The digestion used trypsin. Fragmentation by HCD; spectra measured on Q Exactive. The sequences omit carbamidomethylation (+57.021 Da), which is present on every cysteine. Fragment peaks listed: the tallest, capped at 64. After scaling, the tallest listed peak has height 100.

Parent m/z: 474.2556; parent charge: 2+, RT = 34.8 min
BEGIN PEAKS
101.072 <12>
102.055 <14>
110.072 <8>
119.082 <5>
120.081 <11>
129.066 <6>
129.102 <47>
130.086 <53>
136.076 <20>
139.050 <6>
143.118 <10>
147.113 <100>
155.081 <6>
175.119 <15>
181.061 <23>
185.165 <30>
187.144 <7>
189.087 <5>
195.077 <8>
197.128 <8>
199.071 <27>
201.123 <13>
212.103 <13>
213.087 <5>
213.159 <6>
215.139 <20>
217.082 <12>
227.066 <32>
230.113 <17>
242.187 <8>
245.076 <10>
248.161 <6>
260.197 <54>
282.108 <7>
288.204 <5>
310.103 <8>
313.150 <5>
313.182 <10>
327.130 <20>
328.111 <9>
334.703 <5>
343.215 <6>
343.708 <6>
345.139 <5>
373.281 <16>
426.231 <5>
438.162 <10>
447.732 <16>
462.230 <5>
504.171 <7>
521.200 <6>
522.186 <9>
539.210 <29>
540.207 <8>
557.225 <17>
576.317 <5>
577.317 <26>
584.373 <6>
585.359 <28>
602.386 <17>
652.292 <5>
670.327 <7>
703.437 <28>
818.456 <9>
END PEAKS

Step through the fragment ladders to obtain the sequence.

The neutral mass of the precursor (m/z 474.2556, 2+) is 946.497 Da.

We read the y series from the C-terminus, starting from water plus a proton (19.018):
y1 147.113: +128.095 = K
y2 260.197: +113.084 = L/I
y3 373.281: +113.084 = L/I
y5 602.386: +229.105 = a gap consistent with Q + T
y6 703.437: +101.051 = T
y7 818.456: +115.019 = D
Whole peptide (MH+) minus the last y ion: 129.05 = E

What the steps support is EDT[229.105 Da]LLK; they leave the rest open. Any L could be I.

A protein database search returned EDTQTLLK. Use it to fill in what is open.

229.105: QT, 229.106 by calculation
Peptide mass: 946.497 Da (calculated).

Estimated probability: 99%
Annotation:
y1	147.113
y2	260.197
y1-NH3	130.086
y1-H2O	129.102
b2-H2O	227.066
y5-NH3	585.359
y6	703.437
internal TL	215.139
internal DTQ-H2O	327.130
b5-H2O	557.225
internal TQ	230.113
y5	602.386
y3	373.281
a1	102.055
internal TQ-H2O	212.103
Imm-Q	101.072
a2	217.082
b2	245.076
b3-H2O	328.111
y7	818.456
internal TL-H2O	197.128
y2-H2O	242.187
internal TL-CO	187.144
y6-NH3²⁺	343.708
y6-H2O²⁺	343.215
y5-H2O	584.373
internal DTQ	345.139